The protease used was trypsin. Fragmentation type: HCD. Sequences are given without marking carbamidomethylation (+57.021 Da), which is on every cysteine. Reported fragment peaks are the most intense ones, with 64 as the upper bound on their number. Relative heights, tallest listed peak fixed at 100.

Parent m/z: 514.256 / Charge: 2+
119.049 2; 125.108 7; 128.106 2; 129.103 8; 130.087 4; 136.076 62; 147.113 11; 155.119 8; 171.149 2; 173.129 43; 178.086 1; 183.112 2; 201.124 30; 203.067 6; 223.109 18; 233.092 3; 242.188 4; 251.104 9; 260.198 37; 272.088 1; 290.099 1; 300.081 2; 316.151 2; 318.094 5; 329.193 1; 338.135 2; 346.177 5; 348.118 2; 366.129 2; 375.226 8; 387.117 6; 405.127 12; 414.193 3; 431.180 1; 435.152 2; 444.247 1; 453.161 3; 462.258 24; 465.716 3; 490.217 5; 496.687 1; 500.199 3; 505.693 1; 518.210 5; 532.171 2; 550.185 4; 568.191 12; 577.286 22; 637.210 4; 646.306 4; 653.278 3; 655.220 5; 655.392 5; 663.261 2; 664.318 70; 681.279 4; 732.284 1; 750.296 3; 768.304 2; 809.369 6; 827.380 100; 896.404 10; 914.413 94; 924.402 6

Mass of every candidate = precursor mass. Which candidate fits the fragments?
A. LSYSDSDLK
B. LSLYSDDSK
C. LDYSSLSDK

A, namely LSYSDSDLK.

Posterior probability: 99%
Fragment annotation:
m/z 129.103: y1-H2O
m/z 130.087: y1-NH3
m/z 136.076: Y immonium
m/z 147.113: y1
m/z 173.129: a2
m/z 183.112: b2-H2O
m/z 201.124: b2
m/z 203.067: int SD
m/z 223.109: int SY-CO
m/z 233.092: int SY-H2O
m/z 242.188: y2-H2O
m/z 251.104: int SY
m/z 260.198: y2
m/z 272.088: int SDS-H2O
m/z 290.099: int SDS
m/z 300.081: int DSD-H2O
m/z 316.151: int SDL
m/z 318.094: int DSD
m/z 338.135: int SYS
m/z 346.177: b3-H2O
m/z 348.118: int YSD-H2O
m/z 366.129: int YSD
m/z 375.226: y3
m/z 405.127: int SDSD
m/z 414.193: y7++
m/z 431.180: int DSDL
m/z 444.247: y4-H2O
m/z 453.161: int SYSD
m/z 462.258: y4
m/z 577.286: y5
m/z 646.306: y6-H2O
m/z 653.278: b6
m/z 664.318: y6
m/z 750.296: b7-H2O
m/z 768.304: b7
m/z 809.369: y7-H2O
m/z 827.380: y7
m/z 896.404: y8-H2O
m/z 914.413: y8